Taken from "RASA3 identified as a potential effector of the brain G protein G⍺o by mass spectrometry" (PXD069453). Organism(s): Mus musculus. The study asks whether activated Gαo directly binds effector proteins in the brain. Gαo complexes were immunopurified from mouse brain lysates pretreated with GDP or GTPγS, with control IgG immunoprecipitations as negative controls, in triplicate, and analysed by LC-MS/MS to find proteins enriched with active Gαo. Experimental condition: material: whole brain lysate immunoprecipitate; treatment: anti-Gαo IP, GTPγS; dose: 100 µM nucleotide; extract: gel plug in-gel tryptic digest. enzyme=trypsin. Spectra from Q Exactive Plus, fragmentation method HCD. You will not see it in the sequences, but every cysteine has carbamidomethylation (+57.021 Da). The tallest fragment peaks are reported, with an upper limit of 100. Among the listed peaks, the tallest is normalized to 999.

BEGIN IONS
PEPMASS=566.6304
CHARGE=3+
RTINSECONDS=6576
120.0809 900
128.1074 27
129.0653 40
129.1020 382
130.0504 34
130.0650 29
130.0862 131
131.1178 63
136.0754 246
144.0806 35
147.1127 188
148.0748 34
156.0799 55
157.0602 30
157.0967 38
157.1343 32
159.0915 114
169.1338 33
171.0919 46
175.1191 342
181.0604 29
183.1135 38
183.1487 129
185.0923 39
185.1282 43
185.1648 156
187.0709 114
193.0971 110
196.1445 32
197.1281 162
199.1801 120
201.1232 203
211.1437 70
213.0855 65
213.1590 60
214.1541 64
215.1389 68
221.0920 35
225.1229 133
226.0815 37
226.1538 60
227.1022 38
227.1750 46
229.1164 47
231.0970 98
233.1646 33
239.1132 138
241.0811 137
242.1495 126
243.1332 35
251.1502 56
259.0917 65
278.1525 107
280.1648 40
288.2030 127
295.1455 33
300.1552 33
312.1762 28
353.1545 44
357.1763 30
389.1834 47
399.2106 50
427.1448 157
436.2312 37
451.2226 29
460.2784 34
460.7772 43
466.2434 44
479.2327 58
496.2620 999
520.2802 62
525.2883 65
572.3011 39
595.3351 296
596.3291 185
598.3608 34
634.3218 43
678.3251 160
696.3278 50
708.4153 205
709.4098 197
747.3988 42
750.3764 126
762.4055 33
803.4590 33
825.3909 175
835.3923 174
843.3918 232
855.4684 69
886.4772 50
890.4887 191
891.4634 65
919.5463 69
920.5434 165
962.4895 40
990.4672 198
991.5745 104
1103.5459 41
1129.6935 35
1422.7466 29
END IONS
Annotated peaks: 120.0809 (imm F), 175.1191 (y1), 239.1132 (b2), 295.1455 (y2-NH3), 312.1762 (y2), 353.1545 (b3), 357.1763 (NIE internal), 399.2106 (y3), 466.2434 (b4), 479.2327 (y4-NH3), 496.2620 (y4), 595.3351 (y5), 678.3251 (b6-H2O), 696.3278 (b6), 708.4153 (y6), 825.3909 (b7-H2O), 843.3918 (b7), 855.4684 (y7), 990.4672 (b8), 1103.5459 (b9)
Peptide candidates:
  THNIETFFIVPSHR (high)
PTMs: none
Chemical formula: C78H116N22O21
Mass error: +0.5 ppm
Bond coverage: 11 of 13
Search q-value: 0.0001
Taxon: Mus musculus